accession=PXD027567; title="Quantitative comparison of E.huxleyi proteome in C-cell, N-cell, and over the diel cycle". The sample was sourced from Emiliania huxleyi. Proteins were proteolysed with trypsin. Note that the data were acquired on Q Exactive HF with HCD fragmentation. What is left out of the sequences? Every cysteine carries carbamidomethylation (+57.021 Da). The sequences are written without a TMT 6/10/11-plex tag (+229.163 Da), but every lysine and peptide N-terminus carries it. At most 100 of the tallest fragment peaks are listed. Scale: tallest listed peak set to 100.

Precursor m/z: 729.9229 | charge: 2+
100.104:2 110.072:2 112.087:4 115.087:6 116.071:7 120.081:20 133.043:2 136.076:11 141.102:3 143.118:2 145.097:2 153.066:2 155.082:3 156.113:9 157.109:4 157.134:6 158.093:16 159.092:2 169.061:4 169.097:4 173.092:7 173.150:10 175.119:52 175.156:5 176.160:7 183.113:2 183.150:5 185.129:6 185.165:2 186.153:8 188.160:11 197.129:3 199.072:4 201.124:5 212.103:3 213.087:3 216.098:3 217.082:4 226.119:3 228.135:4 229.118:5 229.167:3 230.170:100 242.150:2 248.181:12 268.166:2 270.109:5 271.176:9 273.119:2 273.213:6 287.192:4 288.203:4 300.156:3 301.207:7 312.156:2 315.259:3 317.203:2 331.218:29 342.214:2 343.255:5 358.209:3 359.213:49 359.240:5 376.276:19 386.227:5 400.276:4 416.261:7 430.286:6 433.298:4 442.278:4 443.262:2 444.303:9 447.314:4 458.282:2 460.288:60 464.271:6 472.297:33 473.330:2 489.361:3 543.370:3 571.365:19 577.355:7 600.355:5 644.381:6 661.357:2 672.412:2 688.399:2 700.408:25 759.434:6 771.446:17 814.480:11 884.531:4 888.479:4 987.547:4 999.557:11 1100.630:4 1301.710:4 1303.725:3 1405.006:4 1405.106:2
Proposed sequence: ELVEALDTALR
Certainty: secure, 99%
Modified residues: only the fixed ones
Molecular formula: C61[13C]4H112N15[15N]O21
Theoretical neutral mass: 1457.8292 Da
Matched intensity: 64%
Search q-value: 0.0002
Order taken from the database: none
Fragment assignments: 175.119: y1 +R | 288.203: y2 +L | 359.240: y3 +A | 460.288: y4 +T | 688.399: y6 +LD | 759.434: y7 +A | 888.479: y8 +E | 987.547: y9 +V | 1100.630: y10 +L | 359.213: b1 +E | 472.297: b2 +L | 571.365: b3 +V | 700.408: b4 +E | 771.446: b5 +A | 884.531: b6 +L | 999.557: b7 +D | 157.109: y1-H2O | 158.093: y1-NH3 | 271.176: y2-NH3 | 342.214: y3-NH3 | 442.278: y4-H2O | 443.262: y4-NH3 | 331.218: a1 | 444.303: a2 | 543.370: a3 | 672.412: a4 | 145.097: int. TA-CO | 155.082: int. TA-H2O | 157.134: int. AL-CO | 173.092: int. TA | 185.129: int. AL | 199.072: int. DT-H2O | 201.124: int. VE-CO | 217.082: int. DT | 229.118: int. VE | 300.156: int. VEA | 112.087: imm(R-NH3) | 230.170: cleaved tag